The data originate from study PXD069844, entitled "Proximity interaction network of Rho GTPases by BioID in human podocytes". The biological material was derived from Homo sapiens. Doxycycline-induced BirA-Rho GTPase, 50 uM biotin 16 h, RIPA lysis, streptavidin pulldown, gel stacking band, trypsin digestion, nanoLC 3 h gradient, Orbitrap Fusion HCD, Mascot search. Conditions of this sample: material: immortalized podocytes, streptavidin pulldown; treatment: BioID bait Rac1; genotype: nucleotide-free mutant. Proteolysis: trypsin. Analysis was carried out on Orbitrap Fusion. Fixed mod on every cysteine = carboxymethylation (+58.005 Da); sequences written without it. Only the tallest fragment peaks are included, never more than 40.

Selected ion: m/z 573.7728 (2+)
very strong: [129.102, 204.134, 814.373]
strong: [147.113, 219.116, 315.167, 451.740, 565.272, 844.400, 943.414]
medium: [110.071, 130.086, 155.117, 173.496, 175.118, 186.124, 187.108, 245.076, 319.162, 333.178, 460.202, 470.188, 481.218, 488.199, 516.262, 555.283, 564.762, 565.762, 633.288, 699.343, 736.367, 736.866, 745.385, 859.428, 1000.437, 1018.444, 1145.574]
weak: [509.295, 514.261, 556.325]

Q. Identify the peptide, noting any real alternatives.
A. DELRGQDEGK
Confidence: 0.99

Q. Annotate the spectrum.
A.
* 147.11 = y1
* 204.13 = y2
* 333.18 = y3
* 633.29 = y6
* 451.74 = y8(2+)
* 516.26 = y9(2+)
* 245.08 = b2
* 514.26 = b4
* 699.34 = b6
* 814.37 = b7
* 943.41 = b8
* 1000.44 = b9
* 129.10 = y1-H2O
* 130.09 = y1-NH3
* 186.12 = y2-H2O
* 187.11 = y2-NH3
* 315.17 = y3-H2O
* 564.76 = precursor-H2O(2+)